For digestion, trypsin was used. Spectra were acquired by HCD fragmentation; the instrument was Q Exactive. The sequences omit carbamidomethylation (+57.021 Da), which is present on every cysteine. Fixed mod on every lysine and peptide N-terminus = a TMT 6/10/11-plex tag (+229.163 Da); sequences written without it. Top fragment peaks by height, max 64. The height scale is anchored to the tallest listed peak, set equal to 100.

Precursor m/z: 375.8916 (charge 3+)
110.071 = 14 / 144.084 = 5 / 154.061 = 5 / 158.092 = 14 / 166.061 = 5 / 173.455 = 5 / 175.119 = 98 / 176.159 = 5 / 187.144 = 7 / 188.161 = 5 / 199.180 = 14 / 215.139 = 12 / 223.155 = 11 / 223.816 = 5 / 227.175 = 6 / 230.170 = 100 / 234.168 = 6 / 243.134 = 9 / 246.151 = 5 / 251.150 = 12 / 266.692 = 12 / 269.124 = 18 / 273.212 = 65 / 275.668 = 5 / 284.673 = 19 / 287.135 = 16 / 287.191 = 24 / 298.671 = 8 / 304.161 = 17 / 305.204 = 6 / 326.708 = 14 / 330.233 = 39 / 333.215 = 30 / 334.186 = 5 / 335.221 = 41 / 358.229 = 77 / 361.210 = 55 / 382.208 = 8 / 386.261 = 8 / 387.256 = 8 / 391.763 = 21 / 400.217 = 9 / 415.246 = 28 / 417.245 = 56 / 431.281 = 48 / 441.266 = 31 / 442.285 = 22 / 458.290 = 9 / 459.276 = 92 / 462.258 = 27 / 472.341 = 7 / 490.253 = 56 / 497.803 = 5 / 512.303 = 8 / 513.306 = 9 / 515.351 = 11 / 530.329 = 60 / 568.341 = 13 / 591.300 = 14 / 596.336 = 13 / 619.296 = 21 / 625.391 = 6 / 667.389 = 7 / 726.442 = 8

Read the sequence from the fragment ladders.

The neutral mass is 1124.653 Da for the 3+ precursor at m/z 375.8916.

y series from the C-terminal end, starting value H2O + H+ (19.018):
y1 175.119: +156.101 = R
y2 304.161: +129.042 = E
y3 417.245: +113.084 = L/I
y4 530.329: +113.084 = L/I
y5 667.389: +137.060 = H
Whole peptide (MH+) minus the last y ion: 458.27 = tentatively Q + T, after taking off the terminal +229.16, order unknown

From the N-terminus, the b series, with one proton (1.007) as its origin:
b1 287.191: +286.184 = G with the terminal +229.16
b2 358.229: +71.038 = A
b3 459.276: +101.047 = T
b4 596.336: +137.060 = H

The matching sequence is GATHLLER, which has a calculated mass of 1124.650 Da. Caveat: nothing in these steps tells L from I.

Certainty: almost certain, 99%
Assignments: 110.071 (Imm-H), 158.092 (y1-NH3), 175.119 (y1), 199.180 (int(LL-CO)), 215.139 (int(LE-CO)), 223.155 (int(HL-CO)), 227.175 (int(LL)), 230.170 (cleaved tag), 243.134 (int(LE)), 251.150 (int(HL)), 287.135 (y2-NH3), 287.191 (b1), 298.671 (b4^2), 304.161 (y2), 330.233 (a2), 358.229 (b2), 400.217 (y3-NH3), 417.245 (y3), 431.281 (a3), 441.266 (b3-H2O), 459.276 (b3), 513.306 (y4-NH3), 530.329 (y4), 568.341 (a4), 596.336 (b4), 667.389 (y5)